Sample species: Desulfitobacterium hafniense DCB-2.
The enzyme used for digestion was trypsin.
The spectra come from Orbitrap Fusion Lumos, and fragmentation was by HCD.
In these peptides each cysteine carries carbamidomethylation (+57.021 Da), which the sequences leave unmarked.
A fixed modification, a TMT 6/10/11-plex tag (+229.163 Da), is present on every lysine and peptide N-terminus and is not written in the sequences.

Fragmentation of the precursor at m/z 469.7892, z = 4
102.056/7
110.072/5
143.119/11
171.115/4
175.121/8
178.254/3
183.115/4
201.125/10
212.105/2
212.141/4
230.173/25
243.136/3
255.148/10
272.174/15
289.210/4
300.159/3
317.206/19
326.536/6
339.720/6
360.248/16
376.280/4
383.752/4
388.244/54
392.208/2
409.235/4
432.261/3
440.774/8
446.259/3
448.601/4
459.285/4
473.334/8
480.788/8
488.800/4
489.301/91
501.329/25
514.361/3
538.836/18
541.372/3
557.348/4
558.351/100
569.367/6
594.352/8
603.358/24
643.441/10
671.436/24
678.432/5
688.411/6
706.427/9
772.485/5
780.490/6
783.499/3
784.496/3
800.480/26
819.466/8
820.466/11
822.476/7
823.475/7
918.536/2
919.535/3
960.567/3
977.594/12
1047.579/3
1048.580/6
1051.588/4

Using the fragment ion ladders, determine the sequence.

The precursor is at m/z 469.7892, its charge is 4+, and its neutral mass is 1875.128 Da.

y ladder as read from the C-terminus, with water plus a proton (19.018) as the base:
y1 175.121: +156.103 = R
y2 272.174: +97.053 = P
y3 409.235: +137.061 = H
y? 977.594: +568.359 = a gap of unknown composition
Between the last y ion and the whole peptide (MH+): 898.54 = a gap of unknown composition

b ladder, starting at 1.007 for a proton, read from the N-terminus:
b1 317.206: +316.199 = S with the terminal +229.16
b2 388.244: +71.038 = A
b3 501.329: +113.085 = L/I
b4 558.351: +57.022 = G
b5 671.436: +113.085 = L/I
b6 800.480: +129.044 = E

b 800.480 plus y 977.594 differs from the neutral mass plus two protons by 99.07 = V

That gives SALGLEV[568.359 Da]HPR; these steps do not settle the rest. I and L are not distinguished.

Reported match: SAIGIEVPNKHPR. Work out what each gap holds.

Gap 568.359 -> PNK(tmt) (568.354)
Calculated mass 1875.110 Da; observed 1875.128 Da.

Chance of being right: 99%
Peak assignments: {"175.12": "y1", "272.17": "y2", "409.24": "y3", "383.75": "y4²⁺", "440.77": "y5²⁺", "977.59": "y6", "489.30": "y6²⁺", "326.54": "y6³⁺", "538.84": "y7²⁺", "603.36": "y8²⁺", "688.41": "y10²⁺", "317.21": "b1", "388.24": "b2", "501.33": "b3", "558.35": "b4", "671.44": "b5", "800.48": "b6", "255.15": "y2-NH3", "392.21": "y3-NH3", "432.26": "y5-NH3²⁺", "960.57": "y6-NH3", "480.79": "y6-NH3²⁺", "594.35": "y8-H2O²⁺", "289.21": "a1", "360.25": "a2", "473.33": "a3", "643.44": "a5", "772.49": "a6", "143.12": "internal IG-CO", "171.12": "internal IG", "212.11": "internal PN", "243.14": "internal IE", "300.16": "internal GIE", "569.37": "internal PNK", "706.43": "internal PNKH", "102.06": "imm(E)", "110.07": "imm(H)", "230.17": "tag ion"}